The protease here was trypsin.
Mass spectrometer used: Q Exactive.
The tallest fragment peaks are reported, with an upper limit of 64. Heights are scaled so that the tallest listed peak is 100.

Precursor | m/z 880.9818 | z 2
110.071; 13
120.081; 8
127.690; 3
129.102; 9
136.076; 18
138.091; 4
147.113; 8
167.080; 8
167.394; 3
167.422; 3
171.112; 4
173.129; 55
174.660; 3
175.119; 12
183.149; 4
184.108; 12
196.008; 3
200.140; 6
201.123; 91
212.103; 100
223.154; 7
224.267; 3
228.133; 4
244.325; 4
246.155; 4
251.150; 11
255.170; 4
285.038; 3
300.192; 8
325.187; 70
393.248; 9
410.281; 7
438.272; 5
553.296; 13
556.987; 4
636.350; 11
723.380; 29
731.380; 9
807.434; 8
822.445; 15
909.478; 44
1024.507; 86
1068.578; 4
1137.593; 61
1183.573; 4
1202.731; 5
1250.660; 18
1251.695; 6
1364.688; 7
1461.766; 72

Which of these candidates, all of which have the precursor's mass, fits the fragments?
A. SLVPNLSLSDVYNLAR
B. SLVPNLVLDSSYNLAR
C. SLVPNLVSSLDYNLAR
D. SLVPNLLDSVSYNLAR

Option D: SLVPNLLDSVSYNLAR. The b and y ion matches total 9 for A, 10 for B, 9 for C and 13 for D.

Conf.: 0.99
Identified fragments: 136.076 = imm(Y), 173.129 = a2, 175.119 = y1, 184.108 = PN-CO internal, 200.140 = NL-CO internal, 201.123 = b2, 212.103 = PN internal, 228.133 = NL internal, 246.155 = y2, 300.192 = b3, 325.187 = PNL internal, 438.272 = PNLL internal, 553.296 = PNLLD internal, 636.350 = y5, 723.380 = y6, 731.380 = y13++, 822.445 = y7, 909.478 = y8, 1024.507 = y9, 1137.593 = y10, 1250.660 = y11, 1461.766 = y13